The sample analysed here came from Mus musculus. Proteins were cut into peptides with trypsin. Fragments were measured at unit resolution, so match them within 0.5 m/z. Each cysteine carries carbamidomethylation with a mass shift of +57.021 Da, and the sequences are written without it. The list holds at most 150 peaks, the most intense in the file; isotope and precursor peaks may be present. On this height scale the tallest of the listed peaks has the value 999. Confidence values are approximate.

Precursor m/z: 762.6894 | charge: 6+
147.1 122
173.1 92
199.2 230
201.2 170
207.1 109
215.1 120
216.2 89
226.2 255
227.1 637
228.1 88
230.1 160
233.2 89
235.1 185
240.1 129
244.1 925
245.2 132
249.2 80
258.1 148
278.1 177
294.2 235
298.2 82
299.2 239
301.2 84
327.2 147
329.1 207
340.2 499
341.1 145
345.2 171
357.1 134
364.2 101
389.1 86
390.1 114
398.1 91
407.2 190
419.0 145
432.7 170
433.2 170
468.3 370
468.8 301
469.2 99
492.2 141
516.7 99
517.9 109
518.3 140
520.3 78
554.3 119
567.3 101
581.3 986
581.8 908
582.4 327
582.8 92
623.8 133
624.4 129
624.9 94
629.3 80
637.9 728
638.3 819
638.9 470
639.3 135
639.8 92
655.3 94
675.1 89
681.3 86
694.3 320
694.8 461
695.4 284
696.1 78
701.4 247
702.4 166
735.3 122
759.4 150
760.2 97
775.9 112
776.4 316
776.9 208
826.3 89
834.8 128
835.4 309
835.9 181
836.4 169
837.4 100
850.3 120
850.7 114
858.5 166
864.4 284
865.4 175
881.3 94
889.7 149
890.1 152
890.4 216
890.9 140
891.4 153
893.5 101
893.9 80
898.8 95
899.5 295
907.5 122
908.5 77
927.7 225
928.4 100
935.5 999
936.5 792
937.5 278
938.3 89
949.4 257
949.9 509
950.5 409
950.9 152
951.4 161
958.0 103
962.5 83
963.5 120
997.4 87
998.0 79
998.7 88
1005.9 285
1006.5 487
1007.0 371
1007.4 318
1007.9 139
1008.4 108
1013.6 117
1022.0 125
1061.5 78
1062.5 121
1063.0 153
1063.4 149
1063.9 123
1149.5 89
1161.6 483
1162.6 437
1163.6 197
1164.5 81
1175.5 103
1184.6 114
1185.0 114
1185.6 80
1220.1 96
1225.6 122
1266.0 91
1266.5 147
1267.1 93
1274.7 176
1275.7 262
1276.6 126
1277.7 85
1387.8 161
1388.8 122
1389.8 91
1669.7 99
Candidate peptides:
#1 RHPYFYAPELLYYAEQYNEILTQCCAEADKESCLTPK 0.99
Modified residues: only the fixed ones
Error: +0.2 ppm
Share of listed intensity explained: 27%
Protein's organism: Mus musculus
Neutral mass: 4570.093 Da
Interpreted peaks:
  147.1 y1
  226.2 y2-H2O
  244.1 y2
  294.2 b2
  345.2 y3
  432.7 b6++
  468.3 b7++
  554.3 b4
  581.3 b9++
  637.9 b10++
  694.8 b11++
  701.4 b5
  776.4 b12++
  864.4 b6
  865.4 b6 13C
  935.5 b7
  962.5 y8
  1062.5 y18++ or y26+++
  1161.6 b9
  1162.6 b9 13C
  1274.7 b10
  1387.8 b11
  1388.8 b11 13C